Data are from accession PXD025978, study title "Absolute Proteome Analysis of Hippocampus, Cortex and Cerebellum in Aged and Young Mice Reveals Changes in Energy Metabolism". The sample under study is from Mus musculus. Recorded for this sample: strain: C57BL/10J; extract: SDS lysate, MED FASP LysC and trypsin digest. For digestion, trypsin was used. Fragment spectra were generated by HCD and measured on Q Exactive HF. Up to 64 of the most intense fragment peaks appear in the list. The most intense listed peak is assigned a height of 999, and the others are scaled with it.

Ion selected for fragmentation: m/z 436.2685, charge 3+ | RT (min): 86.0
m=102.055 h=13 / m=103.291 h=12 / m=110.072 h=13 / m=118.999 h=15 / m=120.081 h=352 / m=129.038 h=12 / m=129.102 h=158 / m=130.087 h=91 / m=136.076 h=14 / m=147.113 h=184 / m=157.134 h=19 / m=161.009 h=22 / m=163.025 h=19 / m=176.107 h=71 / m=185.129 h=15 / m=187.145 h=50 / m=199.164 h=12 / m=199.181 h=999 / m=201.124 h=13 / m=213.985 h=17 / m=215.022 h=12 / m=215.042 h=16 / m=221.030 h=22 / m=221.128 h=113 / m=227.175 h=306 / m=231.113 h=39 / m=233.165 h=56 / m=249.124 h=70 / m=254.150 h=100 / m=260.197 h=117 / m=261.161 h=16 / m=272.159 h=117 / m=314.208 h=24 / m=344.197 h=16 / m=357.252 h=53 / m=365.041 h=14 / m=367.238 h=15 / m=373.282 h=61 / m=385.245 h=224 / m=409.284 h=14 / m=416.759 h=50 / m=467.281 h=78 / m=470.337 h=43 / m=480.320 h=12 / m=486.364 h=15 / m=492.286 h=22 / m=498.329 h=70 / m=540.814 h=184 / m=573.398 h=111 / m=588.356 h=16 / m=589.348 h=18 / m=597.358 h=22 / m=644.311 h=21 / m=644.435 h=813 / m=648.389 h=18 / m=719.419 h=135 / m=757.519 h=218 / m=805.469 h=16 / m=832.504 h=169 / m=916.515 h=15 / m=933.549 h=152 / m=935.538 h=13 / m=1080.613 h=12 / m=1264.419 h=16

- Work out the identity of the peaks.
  [(147.113, "y1 +K"), (492.286, "y4 +PFT"), (648.389, "y5 +R"), (719.419, "y6 +A"), (832.504, "y7 +L"), (416.759, "y7++"), (933.549, "y8 +T"), (467.281, "y8++"), (1080.613, "y9 +F"), (540.814, "y9++"), (597.358, "y10++ +L"), (227.175, "b2 +LL"), (129.102, "y1-H2O"), (130.087, "y1-NH3"), (916.515, "y8-NH3"), (588.356, "y10-H2O++"), (199.181, "a2"), (157.134, "internal LA-CO"), (185.129, "internal LA"), (221.128, "internal FT-CO"), (231.113, "internal FT-H2O"), (233.165, "internal LF-CO"), (249.124, "internal FT"), (261.161, "internal LF"), (120.081, "immonium F")]

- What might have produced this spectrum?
  LLFTLARPFTK
Match confidence: 99%
Lower-ranked matches: -

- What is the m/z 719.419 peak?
  The ion observed at m/z 719.419 is y6. It represents the last 6 residues (ARPFTK), charge 1+.

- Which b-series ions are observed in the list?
  b2.

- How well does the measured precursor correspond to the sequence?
  theoretical_mz=436.2676; error=+2.1 ppm.